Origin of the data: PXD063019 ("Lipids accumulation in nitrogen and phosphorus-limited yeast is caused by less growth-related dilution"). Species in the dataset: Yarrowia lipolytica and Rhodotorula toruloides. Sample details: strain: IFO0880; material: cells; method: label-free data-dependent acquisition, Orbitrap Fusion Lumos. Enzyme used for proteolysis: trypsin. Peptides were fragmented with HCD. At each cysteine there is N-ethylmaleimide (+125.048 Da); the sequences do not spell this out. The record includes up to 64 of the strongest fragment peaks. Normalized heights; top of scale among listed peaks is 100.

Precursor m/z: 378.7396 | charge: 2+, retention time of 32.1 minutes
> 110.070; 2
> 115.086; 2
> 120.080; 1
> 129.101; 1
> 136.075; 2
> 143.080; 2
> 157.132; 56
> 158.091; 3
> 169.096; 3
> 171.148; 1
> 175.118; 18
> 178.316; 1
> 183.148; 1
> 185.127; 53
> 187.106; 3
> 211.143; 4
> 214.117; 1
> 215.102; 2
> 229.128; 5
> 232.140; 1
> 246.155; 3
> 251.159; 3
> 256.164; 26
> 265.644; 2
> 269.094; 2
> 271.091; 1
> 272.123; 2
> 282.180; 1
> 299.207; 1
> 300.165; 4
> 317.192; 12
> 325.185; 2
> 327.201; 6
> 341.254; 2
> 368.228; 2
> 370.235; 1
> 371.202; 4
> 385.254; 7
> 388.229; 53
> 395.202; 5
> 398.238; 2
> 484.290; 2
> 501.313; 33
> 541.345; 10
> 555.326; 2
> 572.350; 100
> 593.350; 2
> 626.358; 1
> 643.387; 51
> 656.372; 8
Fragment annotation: y1 +R 175.118, y2 +A 246.155, y3 +A 317.192, y4 +A 388.229, y5 +L 501.313, y5 2+ 251.159, y6 +A 572.350, y7 +A 643.387, b2 +LA 185.127, b3 +A 256.164, y1-NH3 158.091, y2-NH3 229.128, y3-NH3 300.165, y4-NH3 371.202, y5-NH3 484.290, y6-NH3 555.326, y7-NH3 626.358, a2 157.132, int AA-CO 115.086, int AA 143.080, int AAA 214.117, int AALA 327.201
Hits: {"LAALAAAR": "confident, 99%"}
Mods: none | Chemical formula: C33H61N11O9 | Theoretical neutral mass: 755.4654 Da | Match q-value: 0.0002 | Measured neutral mass: 755.465 Da